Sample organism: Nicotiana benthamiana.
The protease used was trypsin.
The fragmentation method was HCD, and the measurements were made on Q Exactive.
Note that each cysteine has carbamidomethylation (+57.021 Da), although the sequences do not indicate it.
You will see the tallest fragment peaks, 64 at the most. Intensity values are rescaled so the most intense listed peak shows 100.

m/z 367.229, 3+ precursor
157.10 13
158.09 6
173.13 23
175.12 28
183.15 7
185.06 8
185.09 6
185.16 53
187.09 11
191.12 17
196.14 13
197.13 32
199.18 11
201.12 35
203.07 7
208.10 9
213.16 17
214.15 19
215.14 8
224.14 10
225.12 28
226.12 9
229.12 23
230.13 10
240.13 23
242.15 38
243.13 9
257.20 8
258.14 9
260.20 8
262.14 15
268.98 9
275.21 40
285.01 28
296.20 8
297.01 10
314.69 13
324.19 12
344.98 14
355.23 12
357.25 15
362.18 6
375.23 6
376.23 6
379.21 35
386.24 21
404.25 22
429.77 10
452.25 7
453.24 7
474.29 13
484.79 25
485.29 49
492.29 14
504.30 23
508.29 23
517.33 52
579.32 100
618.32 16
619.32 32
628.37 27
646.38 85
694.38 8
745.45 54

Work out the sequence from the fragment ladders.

The neutral mass of the precursor (m/z 367.229, 3+) is 1098.665 Da.

Take water plus a proton (19.018) as the start and read the y series from the C-terminus:
y2 275.21: +256.19 = a gap consistent with K + K
y3 404.25: +129.04 = E
y4 517.33: +113.08 = L/I
y5 646.38: +129.05 = E
y6 745.45: +99.07 = V
From the last y ion to the intact peptide (MH+): 354.22 = residues left unassigned

b series, read from the N-terminus, beginning at a proton (1.007):
b2 242.15: +241.14 = possibly L/I + Q (order not shown)
b3 355.23: +113.08 = L/I

Sequence with mass gaps: [gap 241.14]LVELE[gap 256.19]. L = Leu or Ile.

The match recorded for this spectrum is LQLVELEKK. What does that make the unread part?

241.14 = LQ (calculated 241.143)
256.19 = KK (calculated 256.190)
The peptide's calculated mass is 1098.665 Da.

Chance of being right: 0.99
Annotation:
a2: 214.15
b2-H2O: 224.14
b2-NH3: 225.12
b2: 242.15
y2-H2O: 257.20
y2: 275.21
y5-H2O(2+): 314.69
b3: 355.23
y3-H2O: 386.24
y3: 404.25
y7(2+): 429.77
y8-H2O(2+): 484.79
y8-NH3(2+): 485.29
y4: 517.33
y5-H2O: 628.37
y5: 646.38
y6: 745.45